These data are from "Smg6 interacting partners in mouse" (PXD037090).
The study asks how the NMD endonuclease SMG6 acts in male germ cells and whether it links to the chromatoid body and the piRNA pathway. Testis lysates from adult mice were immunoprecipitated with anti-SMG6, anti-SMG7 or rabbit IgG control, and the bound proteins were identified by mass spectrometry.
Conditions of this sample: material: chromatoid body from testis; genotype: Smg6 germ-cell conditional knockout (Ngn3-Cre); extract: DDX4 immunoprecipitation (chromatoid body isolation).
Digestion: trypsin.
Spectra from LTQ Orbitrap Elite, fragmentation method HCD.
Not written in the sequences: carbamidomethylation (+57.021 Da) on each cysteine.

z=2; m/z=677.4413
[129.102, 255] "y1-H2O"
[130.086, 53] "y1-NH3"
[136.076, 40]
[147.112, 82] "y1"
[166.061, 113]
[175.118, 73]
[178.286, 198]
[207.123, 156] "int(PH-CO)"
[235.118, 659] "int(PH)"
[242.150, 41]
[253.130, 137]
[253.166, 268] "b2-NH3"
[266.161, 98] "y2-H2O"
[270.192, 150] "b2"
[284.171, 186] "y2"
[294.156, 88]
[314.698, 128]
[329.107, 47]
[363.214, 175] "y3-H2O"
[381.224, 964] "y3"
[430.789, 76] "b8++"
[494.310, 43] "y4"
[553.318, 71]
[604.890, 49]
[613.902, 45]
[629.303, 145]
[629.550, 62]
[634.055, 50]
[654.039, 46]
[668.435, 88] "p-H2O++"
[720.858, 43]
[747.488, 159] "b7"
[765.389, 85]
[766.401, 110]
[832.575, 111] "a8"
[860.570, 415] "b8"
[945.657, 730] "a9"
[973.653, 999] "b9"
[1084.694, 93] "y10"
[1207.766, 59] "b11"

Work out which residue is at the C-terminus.
K (lysine).

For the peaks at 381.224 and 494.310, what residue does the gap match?
Spacing 113.086 -> leucine or isoleucine (L/I), residue mass 113.084.

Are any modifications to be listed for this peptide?
No.

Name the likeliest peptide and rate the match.
IRPVAPLLIPHK
Match confidence: secure, 99%